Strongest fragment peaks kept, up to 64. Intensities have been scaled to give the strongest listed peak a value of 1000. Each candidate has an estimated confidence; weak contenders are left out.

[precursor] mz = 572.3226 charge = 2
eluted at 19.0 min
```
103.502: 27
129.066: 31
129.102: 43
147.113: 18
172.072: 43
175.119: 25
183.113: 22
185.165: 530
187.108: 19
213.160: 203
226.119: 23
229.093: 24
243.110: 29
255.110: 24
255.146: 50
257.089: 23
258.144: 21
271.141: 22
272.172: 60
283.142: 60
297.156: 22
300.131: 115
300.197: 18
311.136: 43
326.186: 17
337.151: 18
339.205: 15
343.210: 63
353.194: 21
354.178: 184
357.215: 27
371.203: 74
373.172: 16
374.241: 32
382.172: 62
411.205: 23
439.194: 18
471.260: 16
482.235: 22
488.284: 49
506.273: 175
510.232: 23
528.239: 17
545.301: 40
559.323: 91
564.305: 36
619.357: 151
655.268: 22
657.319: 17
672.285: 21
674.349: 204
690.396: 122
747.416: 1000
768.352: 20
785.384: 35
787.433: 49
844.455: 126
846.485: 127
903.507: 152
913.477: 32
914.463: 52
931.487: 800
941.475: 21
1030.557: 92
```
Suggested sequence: IVSGIDANNLK
P(correct): 99%
Competing matches: none in contention
Chemical formula: C49H86N14O17; Theoretical neutral mass: 1142.6295 Da; Share of listed intensity explained: 44%; Bonds covered: 9 of 10; Protein: 5-oxopent-3-ene-1,2,5-tricarboxylate decarboxylase (hpcE, Q6M0X4); Organism: Methanococcus maripaludis; Measured neutral mass: 1142.631 Da
Annotated peaks: y1-H2O at 129.102 | y1 at 147.113 | a2 at 185.165 | internal VS at 187.108 | b2 at 213.160 | internal NN at 229.093 | internal SGI at 258.144 | b4-H2O at 339.205 | b4 at 357.215 | internal SGID at 373.172 | y3 at 374.241 | y4-NH3 at 471.260 | y4 at 488.284 | y5 at 559.323 | y6-NH3 at 657.319 | y6 at 674.349 | y7 at 787.433 | y8 at 844.455 | y9-H2O at 913.477 | y9-NH3 at 914.463 | y9 at 931.487 | y10 at 1030.557
Another precursor seems to contribute: AGNGVGAIYAPR, 2+, precursor 573.31. Ions: b2 at 129.066 | y1 at 175.119 | b3 at 243.110 | y2 at 272.172 | b4 at 300.131 | y3 at 343.210 | y4 at 506.273 | y5 at 619.357 | y6 at 690.396 | y7 at 747.416 | y8 at 846.485 | y9 at 903.507

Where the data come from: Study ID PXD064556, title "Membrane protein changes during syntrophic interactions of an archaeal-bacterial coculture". Species in the dataset: Nitratidesulfovibrio vulgaris str. Hildenborough and Methanococcus maripaludis S2. The sample: treatment: monoculture; material: whole cells; medium: CCMA medium, anaerobic, 37 °C; time: stationary phase. Enzyme used for proteolysis: trypsin. Fragmentation was carried out by HCD, with Orbitrap Exploris 480 as the instrument.